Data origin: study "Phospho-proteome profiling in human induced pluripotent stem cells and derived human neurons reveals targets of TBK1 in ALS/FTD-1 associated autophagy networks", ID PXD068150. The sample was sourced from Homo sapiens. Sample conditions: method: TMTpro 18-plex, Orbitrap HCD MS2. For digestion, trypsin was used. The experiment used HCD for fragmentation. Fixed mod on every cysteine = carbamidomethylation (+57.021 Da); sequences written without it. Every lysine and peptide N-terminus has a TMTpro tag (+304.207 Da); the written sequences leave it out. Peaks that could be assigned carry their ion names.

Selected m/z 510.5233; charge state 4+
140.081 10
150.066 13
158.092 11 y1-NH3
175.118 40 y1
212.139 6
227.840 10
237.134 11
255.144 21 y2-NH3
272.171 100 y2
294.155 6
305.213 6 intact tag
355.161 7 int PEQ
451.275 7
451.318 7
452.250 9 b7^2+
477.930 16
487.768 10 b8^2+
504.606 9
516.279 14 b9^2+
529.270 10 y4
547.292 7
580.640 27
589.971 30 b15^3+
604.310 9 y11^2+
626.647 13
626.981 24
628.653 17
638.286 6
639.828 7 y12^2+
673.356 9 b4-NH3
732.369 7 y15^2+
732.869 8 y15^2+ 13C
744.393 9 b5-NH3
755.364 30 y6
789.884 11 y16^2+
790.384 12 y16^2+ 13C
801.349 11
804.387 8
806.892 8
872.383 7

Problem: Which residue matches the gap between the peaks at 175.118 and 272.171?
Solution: The two peaks differ by 97.053; this matches proline (P), residue mass 97.053.

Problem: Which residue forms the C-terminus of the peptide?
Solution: Arginine (R).

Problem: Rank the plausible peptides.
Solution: {"RDGGAAAAGPRPEQEPR": "99%"}

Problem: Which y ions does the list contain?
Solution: y1, y2, y4, y6, y11, y12, y15 and y16.

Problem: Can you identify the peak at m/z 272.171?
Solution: The peak at m/z 272.171 comes from y2, that is, the last 2 residues (PR), charge 1+.